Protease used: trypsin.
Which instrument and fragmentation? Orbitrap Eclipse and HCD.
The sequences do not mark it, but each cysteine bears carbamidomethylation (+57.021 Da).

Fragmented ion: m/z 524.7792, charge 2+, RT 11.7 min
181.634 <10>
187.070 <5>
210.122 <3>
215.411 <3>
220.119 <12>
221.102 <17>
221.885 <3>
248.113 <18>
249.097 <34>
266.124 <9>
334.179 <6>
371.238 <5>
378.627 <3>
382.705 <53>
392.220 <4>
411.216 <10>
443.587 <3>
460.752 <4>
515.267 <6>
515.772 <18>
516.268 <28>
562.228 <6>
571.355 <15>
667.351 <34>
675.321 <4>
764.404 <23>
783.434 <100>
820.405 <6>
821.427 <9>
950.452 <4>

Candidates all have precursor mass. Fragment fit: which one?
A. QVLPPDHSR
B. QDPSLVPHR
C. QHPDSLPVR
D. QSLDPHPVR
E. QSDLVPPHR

Option: C; peptide: QHPDSLPVR.

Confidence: 0.99
Peak assignments: 371.238 -> y3, 571.355 -> y5, 783.434 -> y7, 392.220 -> y7^2, 460.752 -> y8^2, 266.124 -> b2, 248.113 -> b2-18, 249.097 -> b2-17, 515.772 -> p-18^2, 516.268 -> p-17^2